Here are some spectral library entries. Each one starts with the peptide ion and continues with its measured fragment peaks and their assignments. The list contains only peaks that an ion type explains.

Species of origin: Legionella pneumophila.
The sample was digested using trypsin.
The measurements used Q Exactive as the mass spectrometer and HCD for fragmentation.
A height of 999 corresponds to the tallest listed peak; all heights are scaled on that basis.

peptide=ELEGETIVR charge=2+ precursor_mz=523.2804
674.383 999 y6
215.139 891 a2
803.425 817 y7
488.319 644 y4
102.055 417 a1
175.119 357 y1
274.187 320 y2
225.123 320 b2-H2O
785.415 226 y7-H2O
243.134 213 b2
387.271 213 y3
187.071 161 internal-EG
617.362 143 y5
354.165 89 b3-H2O
656.373 71 y6-H2O
169.061 55 internal-EG-H2O
270.108 52 internal-GET-H2O
411.187 46 b4-H2O
257.160 45 y2-NH3
599.350 35 y5-H2O
288.118 31 internal-GET
159.076 29 internal-EG-CO
Assignment confidence: very high

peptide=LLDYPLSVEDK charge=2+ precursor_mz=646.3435
199.181 999 a2
787.421 900 y7
1065.512 594 y9
342.203 575 b3
227.176 372 b2
136.076 305 immonium Y
950.485 274 y8
316.151 227 internal-SVE
577.284 193 y5
641.316 116 internal-PLSVED
391.183 111 y3
129.103 108 y1-H2O
1178.598 98 y10
201.124 95 internal-LS
262.140 87 y2
373.172 84 y3-H2O
490.252 81 y4
187.108 79 internal-SV
229.119 76 internal-LD
690.369 70 y6
526.289 67 internal-PLSVE
147.113 62 y1
394.214 61 y7(2+)
173.129 61 internal-LS-CO
769.411 53 y7-H2O
211.144 53 internal-PL
102.056 50 immonium E
Assignment confidence: very high

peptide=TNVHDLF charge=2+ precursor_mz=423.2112
120.081 999 immonium F
166.086 703 y1
567.252 385 b5
352.161 194 internal-VHD
216.098 172 b2
550.225 171 b5-NH3
110.072 155 immonium H
466.204 129 internal-NVHD
531.256 121 y4
366.177 99 internal-HDL
680.336 90 b6
549.242 77 b5-H2O
452.225 62 b4
465.246 60 internal-VHDL
663.308 55 b6-NH3
284.130 52 b5(2+)
652.342 50 a6
744.366 48 y6
630.325 46 y5
351.177 44 internal-NVH
Assignment confidence: very high